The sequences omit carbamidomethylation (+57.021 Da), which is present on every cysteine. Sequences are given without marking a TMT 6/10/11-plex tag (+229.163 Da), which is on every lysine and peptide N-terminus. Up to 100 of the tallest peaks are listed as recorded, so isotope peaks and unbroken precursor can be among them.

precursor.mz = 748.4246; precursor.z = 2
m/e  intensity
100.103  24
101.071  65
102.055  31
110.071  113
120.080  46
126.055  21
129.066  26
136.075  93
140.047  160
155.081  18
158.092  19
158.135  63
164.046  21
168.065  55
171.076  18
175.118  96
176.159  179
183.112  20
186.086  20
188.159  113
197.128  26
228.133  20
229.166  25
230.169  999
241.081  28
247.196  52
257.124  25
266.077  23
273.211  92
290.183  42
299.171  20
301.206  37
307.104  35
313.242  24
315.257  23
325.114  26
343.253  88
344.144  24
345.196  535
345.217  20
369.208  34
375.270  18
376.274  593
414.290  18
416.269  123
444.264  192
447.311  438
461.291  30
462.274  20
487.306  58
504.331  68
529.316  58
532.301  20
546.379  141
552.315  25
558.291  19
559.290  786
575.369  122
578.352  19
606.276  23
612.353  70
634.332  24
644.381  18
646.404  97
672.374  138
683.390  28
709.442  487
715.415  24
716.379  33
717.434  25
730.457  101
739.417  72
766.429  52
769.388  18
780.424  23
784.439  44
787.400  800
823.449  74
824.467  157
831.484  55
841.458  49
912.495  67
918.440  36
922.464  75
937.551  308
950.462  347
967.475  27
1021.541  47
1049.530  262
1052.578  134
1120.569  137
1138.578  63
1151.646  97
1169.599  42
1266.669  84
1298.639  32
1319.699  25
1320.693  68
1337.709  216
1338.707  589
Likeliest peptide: DVDLDYVAK
Posterior probability: 99%
Also possible: nothing close
Chemical formula: C62[13C]8H112N12[15N]2O21
Calculated monoisotopic mass: 1494.8336 Da
Precursor mass error: +0.7 ppm
Bonds covered: 8 of 8
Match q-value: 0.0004
Peak annotations: immonium Y 136.08, whole tag 230.17, int DLD 344.14, b1 345.20, y1 376.27, a2 416.27, b2 444.26, y2 447.31, y3 546.38, b3 559.29, a4 644.38, b4 672.37, y4 709.44, precursor-H2O 2+ 739.42, b5-H2O 769.39, b5 787.40, y5 824.47, a6 922.46, y6 937.55, b6 950.46, a7 1021.54, b7 1049.53, y7 1052.58, b8 1120.57, y8 1151.65

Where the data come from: The sample was obtained from Nematostella vectensis. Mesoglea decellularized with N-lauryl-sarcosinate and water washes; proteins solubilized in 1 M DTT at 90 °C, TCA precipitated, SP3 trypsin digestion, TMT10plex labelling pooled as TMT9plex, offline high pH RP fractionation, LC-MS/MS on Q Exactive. Sample details: material: decellularized mesoglea (extracellular matrix). Proteolysis: trypsin. Instrument = Q Exactive.